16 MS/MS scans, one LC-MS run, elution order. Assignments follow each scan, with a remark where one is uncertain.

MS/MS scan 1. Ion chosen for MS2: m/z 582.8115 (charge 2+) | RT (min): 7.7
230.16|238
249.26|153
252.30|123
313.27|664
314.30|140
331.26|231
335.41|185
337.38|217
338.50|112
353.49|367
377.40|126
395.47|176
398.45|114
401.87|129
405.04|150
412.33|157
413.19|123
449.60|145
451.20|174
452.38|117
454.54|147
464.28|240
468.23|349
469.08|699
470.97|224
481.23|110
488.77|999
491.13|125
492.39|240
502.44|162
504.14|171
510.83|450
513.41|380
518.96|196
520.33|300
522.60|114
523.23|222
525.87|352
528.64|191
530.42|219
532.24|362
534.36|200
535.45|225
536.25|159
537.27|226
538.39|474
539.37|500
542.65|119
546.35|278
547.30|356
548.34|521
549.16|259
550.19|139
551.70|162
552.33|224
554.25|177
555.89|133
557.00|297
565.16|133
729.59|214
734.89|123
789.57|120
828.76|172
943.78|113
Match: SK[Label:13C(6)]DVTDSATTK[Label:13C(6)]
Confidence in the match: tentative, 45%
Runners-up: something unlisted (tentative, 55%)
Assignments:
- 513.41: y5
- 537.27: b5
- 539.37: y10++

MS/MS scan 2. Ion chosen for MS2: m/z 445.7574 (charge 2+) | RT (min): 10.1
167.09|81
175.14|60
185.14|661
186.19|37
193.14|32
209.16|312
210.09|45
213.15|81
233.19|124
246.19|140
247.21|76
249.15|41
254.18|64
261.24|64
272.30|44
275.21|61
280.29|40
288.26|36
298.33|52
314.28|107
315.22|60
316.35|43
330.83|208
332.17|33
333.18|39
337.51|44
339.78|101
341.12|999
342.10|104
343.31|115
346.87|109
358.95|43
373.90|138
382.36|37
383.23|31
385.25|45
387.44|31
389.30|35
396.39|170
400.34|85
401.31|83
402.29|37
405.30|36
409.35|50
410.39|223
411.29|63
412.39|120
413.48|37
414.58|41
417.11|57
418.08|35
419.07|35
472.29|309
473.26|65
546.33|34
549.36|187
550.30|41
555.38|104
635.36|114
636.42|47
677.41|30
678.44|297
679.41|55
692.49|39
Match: VIEHNLR[Label:13C(6)15N(4)]
Confidence in the match: firm, 99%
Chemical formula: C32[13C]6H65N9[15N]4O11; Calculated mass: 889.5009 Da; Precursor mass error: -0.8 ppm; Species: Saccharomyces cerevisiae
Assignments:
- 167.09: y1-H2O
- 185.14: y1 or a2
- 213.15: b2
- 298.33: y2
- 314.28: a3
- 330.83: y5-H2O++
- 339.78: y5++
- 396.39: y6++
- 412.39: y3
- 413.48: y3 isotope
- 549.36: y4
- 550.30: y4 isotope
- 678.44: y5
- 679.41: y5 isotope

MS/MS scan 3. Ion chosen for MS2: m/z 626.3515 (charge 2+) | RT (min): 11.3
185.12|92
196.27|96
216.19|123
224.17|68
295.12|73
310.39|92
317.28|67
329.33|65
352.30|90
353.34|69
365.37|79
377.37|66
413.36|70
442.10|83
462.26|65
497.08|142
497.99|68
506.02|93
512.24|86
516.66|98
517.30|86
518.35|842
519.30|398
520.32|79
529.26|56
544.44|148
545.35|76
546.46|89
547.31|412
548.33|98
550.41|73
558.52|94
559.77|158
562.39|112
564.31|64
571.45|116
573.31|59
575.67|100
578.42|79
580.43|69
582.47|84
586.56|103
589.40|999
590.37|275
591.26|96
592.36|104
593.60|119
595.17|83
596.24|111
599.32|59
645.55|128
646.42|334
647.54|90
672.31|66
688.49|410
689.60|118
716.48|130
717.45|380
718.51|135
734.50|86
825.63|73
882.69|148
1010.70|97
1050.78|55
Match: QLQGHVAPHVR[Label:13C(6)15N(4)]
Confidence in the match: firm, 99%
Chemical formula: C48[13C]6H88N16[15N]4O14; Calculated mass: 1250.6872 Da; Precursor mass error: +1.0 ppm; Species: Saccharomyces cerevisiae
Assignments:
- 185.12: y1
- 224.17: b2-H2O
- 352.30: b3-H2O
- 413.36: y7++
- 442.10: y8++
- 506.02: y9++
- 518.35: y4
- 546.46: b5-H2O
- 547.31: b5-NH3
- 548.33: b5-NH3 isotope
- 562.39: y10++
- 564.31: b5
- 589.40: y5
- 590.37: y5 isotope
- 645.55: b6-H2O
- 646.42: b6-NH3
- 647.54: b6-NH3 isotope
- 688.49: y6
- 689.60: y6 isotope
- 716.48: b7-H2O
- 717.45: b7-NH3
- 718.51: b7-NH3 isotope
- 734.50: b7
- 825.63: y7
- 882.69: y8
- 1010.70: y9
- 1050.78: b10-NH3

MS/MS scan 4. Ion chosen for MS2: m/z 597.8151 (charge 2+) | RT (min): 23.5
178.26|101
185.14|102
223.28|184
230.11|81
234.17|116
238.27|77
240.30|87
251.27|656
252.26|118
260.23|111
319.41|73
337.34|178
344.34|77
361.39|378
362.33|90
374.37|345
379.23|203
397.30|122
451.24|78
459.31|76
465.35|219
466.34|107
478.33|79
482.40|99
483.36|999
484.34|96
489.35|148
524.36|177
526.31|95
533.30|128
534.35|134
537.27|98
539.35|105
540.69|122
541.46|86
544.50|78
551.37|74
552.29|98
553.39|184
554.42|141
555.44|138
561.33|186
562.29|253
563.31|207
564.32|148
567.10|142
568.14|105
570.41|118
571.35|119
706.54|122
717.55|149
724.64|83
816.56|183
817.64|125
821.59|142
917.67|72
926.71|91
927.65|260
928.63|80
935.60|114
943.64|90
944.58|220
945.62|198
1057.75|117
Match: HLQVNNN[Deamidated]NLK
Confidence in the match: good, 90%
Runners-up: HLQVNNNN[Deamidated]LK (speculative, 5%)
The peaks do not settle the modification site.
Chemical formula: C50H83N17O17; Calculated mass: 1193.6153 Da; Precursor mass error: +0.3 ppm; Species: Saccharomyces cerevisiae
Assignments for the first candidate:
- 223.28: a2
- 251.27: b2
- 260.23: y2
- 361.39: b3-H2O
- 374.37: y3
- 379.23: b3
- 459.31: b8-H2O++
- 478.33: b4
- 489.35: y4
- 706.54: b6
- 717.55: y6
- 816.56: y7
- 821.59: b7
- 917.67: b8-H2O
- 935.60: b8
- 944.58: y8
- 1057.75: y9

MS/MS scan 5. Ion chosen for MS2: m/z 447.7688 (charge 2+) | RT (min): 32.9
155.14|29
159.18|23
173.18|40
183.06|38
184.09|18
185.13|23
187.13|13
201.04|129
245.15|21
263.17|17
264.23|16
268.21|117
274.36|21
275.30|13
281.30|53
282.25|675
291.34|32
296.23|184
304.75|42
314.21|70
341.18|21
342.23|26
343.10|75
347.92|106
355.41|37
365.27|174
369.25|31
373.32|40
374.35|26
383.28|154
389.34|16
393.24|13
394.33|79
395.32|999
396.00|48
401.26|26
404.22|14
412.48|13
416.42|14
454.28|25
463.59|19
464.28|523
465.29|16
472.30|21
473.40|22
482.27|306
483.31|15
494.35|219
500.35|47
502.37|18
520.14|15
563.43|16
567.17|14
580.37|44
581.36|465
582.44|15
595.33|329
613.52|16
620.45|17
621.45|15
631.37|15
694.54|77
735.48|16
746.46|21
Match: EAISVIPR[Label:13C(6)15N(4)]
Confidence in the match: firm, 99%
Chemical formula: C33[13C]6H69N7[15N]4O12; Calculated mass: 893.5210 Da; Precursor mass error: +2.3 ppm; Species: Saccharomyces cerevisiae
Assignments:
- 173.18: a2
- 183.06: b2-H2O
- 185.13: y1
- 201.04: b2
- 282.25: y2
- 291.34: y5++
- 296.23: b3-H2O
- 314.21: b3
- 347.92: y6++
- 383.28: b4-H2O or y7++
- 395.32: y3
- 401.26: b4
- 472.30: a5
- 482.27: b5-H2O
- 483.31: b5-H2O isotope
- 494.35: y4
- 500.35: b5
- 581.36: y5
- 582.44: y5 isotope
- 595.33: b6-H2O
- 694.54: y6

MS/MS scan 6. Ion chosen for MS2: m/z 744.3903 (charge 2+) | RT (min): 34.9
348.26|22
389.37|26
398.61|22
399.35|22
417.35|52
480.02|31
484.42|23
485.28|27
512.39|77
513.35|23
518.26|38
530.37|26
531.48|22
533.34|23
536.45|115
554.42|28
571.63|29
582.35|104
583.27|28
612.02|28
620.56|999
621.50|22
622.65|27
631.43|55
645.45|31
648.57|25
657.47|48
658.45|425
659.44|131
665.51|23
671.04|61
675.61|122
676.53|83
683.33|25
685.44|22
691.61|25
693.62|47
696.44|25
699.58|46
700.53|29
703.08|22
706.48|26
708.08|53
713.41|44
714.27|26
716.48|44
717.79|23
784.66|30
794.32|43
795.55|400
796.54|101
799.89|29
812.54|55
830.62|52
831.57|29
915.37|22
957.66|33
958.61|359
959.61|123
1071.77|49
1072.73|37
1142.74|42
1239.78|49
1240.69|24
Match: FTPAIYHPNVYR[Label:13C(6)15N(4)]
Confidence in the match: firm, 99%
Chemical formula: C65[13C]6H100N14[15N]4O17; Calculated mass: 1486.7597 Da; Precursor mass error: +4.3 ppm; Species: Saccharomyces cerevisiae
Assignments:
- 348.26: y2
- 389.37: a4
- 399.35: b4-H2O
- 417.35: b4
- 512.39: b5-H2O
- 513.35: b5-H2O isotope
- 530.37: b5
- 536.45: y8++
- 620.56: y10++
- 658.45: y5
- 659.44: y5 isotope
- 665.51: a6
- 675.61: b6-H2O
- 693.62: b6
- 795.55: y6
- 796.54: y6 isotope
- 812.54: b7-H2O
- 830.62: b7
- 831.57: b7 isotope
- 958.61: y7
- 959.61: y7 isotope
- 1071.77: y8
- 1072.73: y8 isotope
- 1142.74: y9
- 1239.78: y10
- 1240.69: y10 isotope

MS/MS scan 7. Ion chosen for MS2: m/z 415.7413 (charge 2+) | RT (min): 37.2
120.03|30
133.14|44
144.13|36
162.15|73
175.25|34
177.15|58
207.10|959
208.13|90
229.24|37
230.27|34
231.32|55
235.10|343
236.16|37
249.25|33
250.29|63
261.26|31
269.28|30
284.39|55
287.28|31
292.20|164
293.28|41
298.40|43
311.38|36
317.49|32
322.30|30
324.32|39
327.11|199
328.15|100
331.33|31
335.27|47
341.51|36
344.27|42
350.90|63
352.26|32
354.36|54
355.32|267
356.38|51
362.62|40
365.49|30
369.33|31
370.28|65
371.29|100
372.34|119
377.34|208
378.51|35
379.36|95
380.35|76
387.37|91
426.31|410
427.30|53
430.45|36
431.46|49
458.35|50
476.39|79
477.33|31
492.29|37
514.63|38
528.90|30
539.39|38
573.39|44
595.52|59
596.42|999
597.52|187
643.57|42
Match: SFGLAGIR[Label:13C(6)15N(4)]
Confidence in the match: firm, 99%
Chemical formula: C31[13C]6H61N7[15N]4O10; Calculated mass: 829.4686 Da; Precursor mass error: -0.6 ppm; Species: Saccharomyces cerevisiae
Assignments:
- 207.10: a2
- 235.10: b2
- 292.20: b3
- 355.32: y3
- 356.38: y3 isotope
- 372.34: y7++
- 387.37: b4-H2O
- 426.31: y4
- 427.30: y4 isotope
- 458.35: b5-H2O
- 476.39: b5
- 477.33: b5 isotope
- 539.39: y5
- 596.42: y6
- 597.52: y6 isotope

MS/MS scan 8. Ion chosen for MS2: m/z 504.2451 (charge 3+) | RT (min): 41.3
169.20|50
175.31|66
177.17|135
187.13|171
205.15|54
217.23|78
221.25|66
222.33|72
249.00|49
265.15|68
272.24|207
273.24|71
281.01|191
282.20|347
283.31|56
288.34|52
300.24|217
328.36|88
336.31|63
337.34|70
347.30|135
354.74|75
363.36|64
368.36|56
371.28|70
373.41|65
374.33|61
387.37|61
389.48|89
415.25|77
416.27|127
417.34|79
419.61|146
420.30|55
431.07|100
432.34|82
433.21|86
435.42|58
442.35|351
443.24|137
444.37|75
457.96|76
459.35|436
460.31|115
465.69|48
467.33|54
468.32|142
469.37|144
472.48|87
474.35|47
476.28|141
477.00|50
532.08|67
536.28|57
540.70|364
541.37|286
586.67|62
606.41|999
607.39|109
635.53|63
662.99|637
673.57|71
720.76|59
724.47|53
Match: ADIMELLNHSDSR[Label:13C(6)15N(4)]
Confidence in the match: firm, 99%
Chemical formula: C55[13C]6H101N15[15N]4O23S; Calculated mass: 1509.7121 Da; Precursor mass error: +0.9 ppm; Species: Saccharomyces cerevisiae
Assignments:
- 187.13: b2
- 272.24: y2
- 282.20: b3-H2O
- 300.24: b3
- 328.36: b6-H2O++
- 363.36: y6++
- 387.37: y3
- 419.61: y7++
- 431.07: b4
- 474.35: y4
- 476.28: y8++
- 540.70: y9++
- 606.41: y10++
- 662.99: y11++

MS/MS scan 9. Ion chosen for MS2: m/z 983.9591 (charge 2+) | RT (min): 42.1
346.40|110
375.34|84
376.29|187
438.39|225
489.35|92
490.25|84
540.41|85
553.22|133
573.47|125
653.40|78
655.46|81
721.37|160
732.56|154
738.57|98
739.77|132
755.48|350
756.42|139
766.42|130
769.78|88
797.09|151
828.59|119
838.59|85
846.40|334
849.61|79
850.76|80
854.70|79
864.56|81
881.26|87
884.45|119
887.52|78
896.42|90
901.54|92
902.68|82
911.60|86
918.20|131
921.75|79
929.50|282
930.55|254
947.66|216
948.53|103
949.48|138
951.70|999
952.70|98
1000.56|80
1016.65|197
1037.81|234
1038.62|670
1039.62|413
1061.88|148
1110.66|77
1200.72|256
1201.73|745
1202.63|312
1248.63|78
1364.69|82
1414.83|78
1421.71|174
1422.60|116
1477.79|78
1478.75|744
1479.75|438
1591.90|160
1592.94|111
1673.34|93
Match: FEVIGGYYSPVSDN[Deamidated]YQK
Confidence in the match: fair, 80%
Runners-up: FEVIGGYYSPVSDNYQ[Deamidated]K (speculative, 20%)
The peaks do not settle the modification site.
Species: Saccharomyces cerevisiae
Assignments for the first candidate:
- 376.29: b3
- 438.39: y3
- 489.35: b4
- 738.57: a7
- 755.48: y6
- 756.42: y6 isotope
- 766.42: b7
- 854.70: y7
- 901.54: a8 or y16-H2O++
- 911.60: b8-H2O
- 929.50: b8
- 951.70: y8
- 952.70: y8 isotope
- 1016.65: b9
- 1038.62: y9
- 1039.62: y9 isotope
- 1201.73: y10
- 1202.63: y10 isotope
- 1364.69: y11
- 1414.83: b13
- 1421.71: y12
- 1422.60: y12 isotope
- 1478.75: y13
- 1479.75: y13 isotope
- 1591.90: y14
- 1592.94: y14 isotope

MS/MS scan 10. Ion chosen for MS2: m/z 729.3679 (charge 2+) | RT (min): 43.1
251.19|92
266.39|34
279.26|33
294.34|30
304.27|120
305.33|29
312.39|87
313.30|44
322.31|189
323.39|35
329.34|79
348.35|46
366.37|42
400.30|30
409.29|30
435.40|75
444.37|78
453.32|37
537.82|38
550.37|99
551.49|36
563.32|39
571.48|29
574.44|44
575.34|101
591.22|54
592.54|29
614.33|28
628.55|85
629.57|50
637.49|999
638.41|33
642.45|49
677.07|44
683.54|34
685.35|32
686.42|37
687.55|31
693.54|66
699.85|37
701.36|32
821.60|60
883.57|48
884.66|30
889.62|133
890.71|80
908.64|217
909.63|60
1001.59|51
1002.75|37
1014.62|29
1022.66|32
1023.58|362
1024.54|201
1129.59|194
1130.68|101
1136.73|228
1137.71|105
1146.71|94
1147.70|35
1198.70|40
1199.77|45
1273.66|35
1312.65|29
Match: AIHLDSVFMMQR[Label:13C(6)15N(4)]
Confidence in the match: firm, 99%
Chemical formula: C57[13C]6H102N14[15N]4O17S2; Calculated mass: 1456.7194 Da; Precursor mass error: +1.2 ppm; Species: Saccharomyces cerevisiae
Assignments:
- 294.34: a3
- 304.27: b3-H2O
- 313.30: y2
- 322.31: b3
- 435.40: b4
- 444.37: y3
- 550.37: b5
- 551.49: b5 isotope
- 575.34: y4
- 628.55: y10-H2O++ or b11-H2O++
- 637.49: b6
- 638.41: b6 isotope
- 821.60: y6
- 883.57: b8
- 884.66: b8 isotope
- 908.64: y7
- 909.63: y7 isotope
- 1014.62: b9
- 1023.58: y8
- 1024.54: y8 isotope
- 1136.73: y9
- 1137.71: y9 isotope

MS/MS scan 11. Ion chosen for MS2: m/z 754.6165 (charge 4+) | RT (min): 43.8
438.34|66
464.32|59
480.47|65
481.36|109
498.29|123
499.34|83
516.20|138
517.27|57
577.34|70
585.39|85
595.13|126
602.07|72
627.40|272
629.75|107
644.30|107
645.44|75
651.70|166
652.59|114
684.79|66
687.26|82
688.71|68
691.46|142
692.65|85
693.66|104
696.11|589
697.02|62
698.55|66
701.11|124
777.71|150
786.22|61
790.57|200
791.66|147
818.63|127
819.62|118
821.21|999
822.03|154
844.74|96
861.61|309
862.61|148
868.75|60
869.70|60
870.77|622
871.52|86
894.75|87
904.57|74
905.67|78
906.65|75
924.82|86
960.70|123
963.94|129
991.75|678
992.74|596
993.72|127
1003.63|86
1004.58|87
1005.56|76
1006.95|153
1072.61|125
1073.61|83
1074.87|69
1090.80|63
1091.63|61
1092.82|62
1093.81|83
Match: WLEQSPYVSWVSYPGLASHSHHENAK[Label:13C(6)]
Confidence in the match: good, 90%
Chemical formula: C132[13C]6H193N37O40; Calculated mass: 3014.4407 Da; Precursor mass error: -1.3 ppm; Species: Saccharomyces cerevisiae
Assignments:
- 644.30: b5
- 696.11: y13++
- 777.71: y14++
- 821.21: y15++
- 861.61: y16-H2O++ or b14++
- 870.77: y16++
- 904.57: b7
- 963.94: y17++
- 1003.63: b8
- 1006.95: y18++
- 1072.61: b9-H2O
- 1073.61: b9-H2O isotope

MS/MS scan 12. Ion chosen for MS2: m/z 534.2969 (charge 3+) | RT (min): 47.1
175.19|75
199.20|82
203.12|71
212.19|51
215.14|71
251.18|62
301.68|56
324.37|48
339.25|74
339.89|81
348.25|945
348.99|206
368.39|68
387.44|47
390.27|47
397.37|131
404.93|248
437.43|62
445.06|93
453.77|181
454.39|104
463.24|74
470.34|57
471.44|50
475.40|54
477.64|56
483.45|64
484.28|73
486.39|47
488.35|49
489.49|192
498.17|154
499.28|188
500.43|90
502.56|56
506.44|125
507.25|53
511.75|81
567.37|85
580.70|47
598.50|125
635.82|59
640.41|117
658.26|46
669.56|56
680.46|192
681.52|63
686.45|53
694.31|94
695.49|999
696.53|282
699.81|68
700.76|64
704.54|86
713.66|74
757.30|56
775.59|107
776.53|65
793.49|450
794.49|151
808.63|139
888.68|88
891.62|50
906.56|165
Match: AMSVQYLLPNSVIR[Label:13C(6)15N(4)]
Confidence in the match: firm, 99%
Chemical formula: C65[13C]6H119N15[15N]4O20S; Calculated mass: 1599.8682 Da; Precursor mass error: +0.4 ppm; Species: Saccharomyces cerevisiae
Assignments:
- 175.19: a2
- 199.20: y3++
- 203.12: b2
- 348.25: y6++
- 397.37: y3
- 404.93: y7++
- 445.06: b8-H2O++
- 453.77: b8++
- 499.28: b5-H2O
- 502.56: b9++
- 598.50: y5
- 680.46: b6
- 681.52: b6 isotope
- 695.49: y6
- 696.53: y6 isotope
- 793.49: b7
- 794.49: b7 isotope
- 808.63: y7
- 906.56: b8

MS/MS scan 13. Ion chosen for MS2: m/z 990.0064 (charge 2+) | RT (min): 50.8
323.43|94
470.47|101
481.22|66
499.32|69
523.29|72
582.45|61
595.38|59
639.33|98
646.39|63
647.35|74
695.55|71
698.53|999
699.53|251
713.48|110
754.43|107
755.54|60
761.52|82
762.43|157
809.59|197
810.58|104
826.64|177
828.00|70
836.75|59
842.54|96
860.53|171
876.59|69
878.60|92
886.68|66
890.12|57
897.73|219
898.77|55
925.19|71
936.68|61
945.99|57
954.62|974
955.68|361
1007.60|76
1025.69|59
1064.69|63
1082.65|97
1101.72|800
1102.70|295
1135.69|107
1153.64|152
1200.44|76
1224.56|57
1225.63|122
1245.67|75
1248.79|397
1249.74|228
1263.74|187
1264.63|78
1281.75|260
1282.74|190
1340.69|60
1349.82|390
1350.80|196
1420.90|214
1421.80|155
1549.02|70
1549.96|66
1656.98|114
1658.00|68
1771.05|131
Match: ISTEGAATFFGAQPMFLGK[Label:13C(6)]
Confidence in the match: firm, 99%
Chemical formula: C85[13C]6H137N21O26S; Calculated mass: 1977.9966 Da; Precursor mass error: +0.9 ppm; Species: Saccharomyces cerevisiae
Assignments:
- 323.43: y3
- 470.47: y4
- 698.53: y6
- 699.53: y6 isotope
- 713.48: b8-H2O
- 809.59: y7-NH3
- 810.58: y7-NH3 isotope
- 826.64: y7
- 860.53: b9-H2O
- 878.60: b9
- 890.12: y17++
- 897.73: y8
- 898.77: y8 isotope
- 936.68: y9-H2O
- 954.62: y9
- 955.68: y9 isotope
- 1007.60: b10-H2O
- 1025.69: b10
- 1064.69: b11-H2O
- 1082.65: b11
- 1101.72: y10
- 1102.70: y10 isotope
- 1135.69: b12-H2O
- 1153.64: b12
- 1248.79: y11
- 1249.74: y11 isotope
- 1263.74: b13-H2O
- 1281.75: b13
- 1282.74: b13 isotope
- 1349.82: y12
- 1350.80: y12 isotope
- 1420.90: y13
- 1421.80: y13 isotope
- 1549.02: y15
- 1549.96: y15 isotope
- 1656.98: b16
- 1658.00: b16 isotope

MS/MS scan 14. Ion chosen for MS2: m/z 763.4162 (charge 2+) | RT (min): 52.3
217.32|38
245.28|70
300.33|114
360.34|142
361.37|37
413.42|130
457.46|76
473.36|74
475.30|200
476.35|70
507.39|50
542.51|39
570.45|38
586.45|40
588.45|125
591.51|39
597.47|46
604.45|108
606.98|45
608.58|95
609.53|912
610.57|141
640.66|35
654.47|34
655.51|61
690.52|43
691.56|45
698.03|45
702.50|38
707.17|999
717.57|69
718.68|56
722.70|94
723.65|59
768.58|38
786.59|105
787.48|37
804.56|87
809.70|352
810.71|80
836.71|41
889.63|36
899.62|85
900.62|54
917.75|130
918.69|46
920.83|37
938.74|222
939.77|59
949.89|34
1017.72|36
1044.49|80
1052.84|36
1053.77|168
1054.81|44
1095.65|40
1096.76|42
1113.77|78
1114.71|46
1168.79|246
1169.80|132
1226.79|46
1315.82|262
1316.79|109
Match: LPFDDESIPVLFK[Label:13C(6)]
Confidence in the match: firm, 99%
Chemical formula: C67[13C]6H110N14O21; Calculated mass: 1524.8171 Da; Precursor mass error: +0.5 ppm; Species: Saccharomyces cerevisiae
Assignments:
- 300.33: y2
- 413.42: y3
- 473.36: b4
- 570.45: b5-H2O
- 588.45: b5
- 591.51: y5-H2O
- 609.53: y5
- 610.57: y5 isotope
- 707.17: y12++
- 717.57: b6
- 722.70: y6
- 786.59: b7-H2O
- 804.56: b7
- 809.70: y7
- 810.71: y7 isotope
- 889.63: a8
- 899.62: b8-H2O
- 900.62: b8-H2O isotope
- 917.75: b8
- 918.69: b8 isotope
- 920.83: y8-H2O
- 938.74: y8
- 939.77: y8 isotope
- 1053.77: y9
- 1054.81: y9 isotope
- 1095.65: b10-H2O
- 1113.77: b10
- 1114.71: b10 isotope
- 1168.79: y10
- 1169.80: y10 isotope
- 1226.79: b11
- 1315.82: y11
- 1316.79: y11 isotope

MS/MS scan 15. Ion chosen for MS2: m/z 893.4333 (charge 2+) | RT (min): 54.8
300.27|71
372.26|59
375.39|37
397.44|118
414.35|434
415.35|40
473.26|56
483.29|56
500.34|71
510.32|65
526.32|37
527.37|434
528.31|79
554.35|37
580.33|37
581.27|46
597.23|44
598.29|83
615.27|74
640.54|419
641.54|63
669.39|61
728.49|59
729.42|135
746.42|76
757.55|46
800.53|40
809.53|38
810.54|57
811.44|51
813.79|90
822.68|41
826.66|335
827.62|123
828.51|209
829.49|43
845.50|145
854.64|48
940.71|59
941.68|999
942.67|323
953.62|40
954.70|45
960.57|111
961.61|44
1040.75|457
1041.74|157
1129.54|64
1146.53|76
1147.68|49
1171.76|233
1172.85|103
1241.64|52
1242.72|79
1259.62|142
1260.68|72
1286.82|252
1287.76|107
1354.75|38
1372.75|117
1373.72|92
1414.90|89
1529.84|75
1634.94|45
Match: AANDQDMVDWIINFK[Label:13C(6)]
Confidence in the match: firm, 99%
Chemical formula: C73[13C]6H118N20O25S; Calculated mass: 1784.8499 Da; Precursor mass error: +1.2 ppm; Species: Saccharomyces cerevisiae
Assignments:
- 300.27: y2
- 372.26: b4
- 397.44: y3-NH3
- 414.35: y3
- 415.35: y3 isotope
- 483.29: b5-NH3
- 500.34: b5
- 527.37: y4
- 528.31: y4 isotope
- 597.23: b6-H2O
- 598.29: b6-NH3
- 615.27: b6
- 640.54: y5
- 641.54: y5 isotope
- 728.49: b7-H2O
- 729.42: b7-NH3
- 746.42: b7
- 809.53: y6-NH3
- 813.79: y13-H2O++
- 822.68: y13++
- 826.66: y6
- 827.62: y6 isotope
- 828.51: b8-NH3
- 829.49: b8-NH3 isotope
- 845.50: b8
- 941.68: y7
- 942.67: y7 isotope
- 960.57: b9
- 961.61: b9 isotope
- 1040.75: y8
- 1041.74: y8 isotope
- 1129.54: b10-NH3
- 1146.53: b10
- 1147.68: b10 isotope
- 1171.76: y9
- 1172.85: y9 isotope
- 1241.64: b11-H2O
- 1242.72: b11-NH3
- 1259.62: b11
- 1260.68: b11 isotope
- 1286.82: y10
- 1287.76: y10 isotope
- 1354.75: b12-H2O
- 1372.75: b12
- 1373.72: b12 isotope
- 1414.90: y11
- 1529.84: y12

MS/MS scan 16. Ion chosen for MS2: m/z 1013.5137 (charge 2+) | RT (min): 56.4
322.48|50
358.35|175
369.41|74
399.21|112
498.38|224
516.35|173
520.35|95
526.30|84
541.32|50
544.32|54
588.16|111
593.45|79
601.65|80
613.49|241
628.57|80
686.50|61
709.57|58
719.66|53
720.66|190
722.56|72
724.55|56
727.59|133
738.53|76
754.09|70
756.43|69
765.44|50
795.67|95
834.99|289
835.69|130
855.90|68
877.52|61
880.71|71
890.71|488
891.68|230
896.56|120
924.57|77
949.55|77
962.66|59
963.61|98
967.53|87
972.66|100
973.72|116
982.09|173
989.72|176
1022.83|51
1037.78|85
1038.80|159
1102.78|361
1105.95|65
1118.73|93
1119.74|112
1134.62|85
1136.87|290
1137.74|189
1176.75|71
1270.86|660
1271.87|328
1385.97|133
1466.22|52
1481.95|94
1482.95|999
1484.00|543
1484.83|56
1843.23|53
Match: ELDWPDPALVYNTIVDR[Label:13C(6)15N(4)]
Confidence in the match: firm, 99%
Chemical formula: C86[13C]6H138N18[15N]4O29; Calculated mass: 2025.0083 Da; Precursor mass error: +2.3 ppm; Species: Saccharomyces cerevisiae
Assignments:
- 358.35: b3
- 399.21: y3
- 516.35: a4
- 526.30: b4-H2O
- 544.32: b4
- 613.49: y5
- 709.57: y6-H2O
- 727.59: y6
- 738.53: b6-H2O
- 756.43: b6
- 834.99: y14++
- 890.71: y7
- 891.68: y7 isotope
- 896.56: a8
- 924.57: b8
- 972.66: y8-NH3
- 989.72: y8
- 1037.78: b9
- 1102.78: y9
- 1118.73: b10-H2O
- 1136.87: b10
- 1137.74: b10 isotope
- 1270.86: y11
- 1271.87: y11 isotope
- 1385.97: y12
- 1482.95: y13
- 1484.00: y13 isotope

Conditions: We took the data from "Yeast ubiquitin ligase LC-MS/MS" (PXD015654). The sample was sourced from Saccharomyces cerevisiae. Sample conditions: material: cells; medium: synthetic complete medium (SILAC light/heavy); time: early logarithmic phase. Protease used: trypsin. The instrument was LTQ Orbitrap Velos, and the fragmentation method was CID. Expect fragment mass errors of up to 0.5 m/z.